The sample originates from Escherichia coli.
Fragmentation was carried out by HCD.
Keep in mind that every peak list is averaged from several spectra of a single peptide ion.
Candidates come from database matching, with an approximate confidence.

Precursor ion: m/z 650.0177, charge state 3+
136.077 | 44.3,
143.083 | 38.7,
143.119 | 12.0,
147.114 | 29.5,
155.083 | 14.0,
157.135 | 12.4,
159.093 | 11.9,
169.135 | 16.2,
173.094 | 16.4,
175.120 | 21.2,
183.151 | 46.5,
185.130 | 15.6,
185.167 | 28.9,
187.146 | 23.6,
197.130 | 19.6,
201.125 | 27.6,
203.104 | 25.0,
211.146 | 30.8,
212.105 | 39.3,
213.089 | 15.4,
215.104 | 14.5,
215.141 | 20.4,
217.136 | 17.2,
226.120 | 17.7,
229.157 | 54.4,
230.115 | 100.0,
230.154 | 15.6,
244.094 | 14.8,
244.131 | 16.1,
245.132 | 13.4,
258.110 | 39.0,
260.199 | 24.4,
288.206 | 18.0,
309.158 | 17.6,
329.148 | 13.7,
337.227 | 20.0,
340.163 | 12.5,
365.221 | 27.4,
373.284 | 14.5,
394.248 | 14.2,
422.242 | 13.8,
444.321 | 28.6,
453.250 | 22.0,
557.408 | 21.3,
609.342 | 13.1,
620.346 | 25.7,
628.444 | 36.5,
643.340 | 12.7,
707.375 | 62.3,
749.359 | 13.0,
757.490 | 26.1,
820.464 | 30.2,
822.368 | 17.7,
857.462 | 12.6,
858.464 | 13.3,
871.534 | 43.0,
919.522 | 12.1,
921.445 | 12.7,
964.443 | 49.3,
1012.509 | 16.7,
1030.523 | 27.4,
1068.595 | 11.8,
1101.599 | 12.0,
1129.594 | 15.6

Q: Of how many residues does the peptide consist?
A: Residue count: 17.

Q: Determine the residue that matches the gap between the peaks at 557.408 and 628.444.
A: Between the peaks lies a gap of 71.036, matching alanine (A), for which the residue mass is 71.037.

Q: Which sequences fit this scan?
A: [+43.0058]-VDATKQYDINEAIALLK
Confidence: 99%

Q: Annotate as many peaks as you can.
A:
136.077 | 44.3 Imm-Y,
143.083 | 38.7 b1,
143.119 | 12.0 ?,
147.114 | 29.5 y1,
155.083 | 14.0 ?,
157.135 | 12.4 ?,
159.093 | 11.9 ?,
169.135 | 16.2 ?,
173.094 | 16.4 ?,
175.120 | 21.2 ?,
183.151 | 46.5 ?,
185.130 | 15.6 ?,
185.167 | 28.9 ?,
187.146 | 23.6 y3++,
197.130 | 19.6 ?,
201.125 | 27.6 ?,
203.104 | 25.0 ?,
211.146 | 30.8 ?,
212.105 | 39.3 ?,
213.089 | 15.4 ?,
215.104 | 14.5 ?,
215.141 | 20.4 ?,
217.136 | 17.2 ?,
226.120 | 17.7 ?,
229.157 | 54.4 ?,
230.115 | 100.0 a2,
230.154 | 15.6 ?,
244.094 | 14.8 ?,
244.131 | 16.1 ?,
245.132 | 13.4 ?,
258.110 | 39.0 b2,
260.199 | 24.4 y2,
288.206 | 18.0 ?,
309.158 | 17.6 ?,
329.148 | 13.7 b3,
337.227 | 20.0 ?,
340.163 | 12.5 ?,
365.221 | 27.4 ?,
373.284 | 14.5 y3,
394.248 | 14.2 ?,
422.242 | 13.8 ?,
444.321 | 28.6 y4,
453.250 | 22.0 ?,
557.408 | 21.3 y5,
609.342 | 13.1 ?,
620.346 | 25.7 ?,
628.444 | 36.5 y6,
643.340 | 12.7 ?,
707.375 | 62.3 ?,
749.359 | 13.0 ?,
757.490 | 26.1 y7,
820.464 | 30.2 ?,
822.368 | 17.7 ?,
857.462 | 12.6 ?,
858.464 | 13.3 ?,
871.534 | 43.0 y8,
919.522 | 12.1 ?,
921.445 | 12.7 ?,
964.443 | 49.3 b8,
1012.509 | 16.7 ?,
1030.523 | 27.4 ?,
1068.595 | 11.8 ?,
1101.599 | 12.0 ?,
1129.594 | 15.6 ?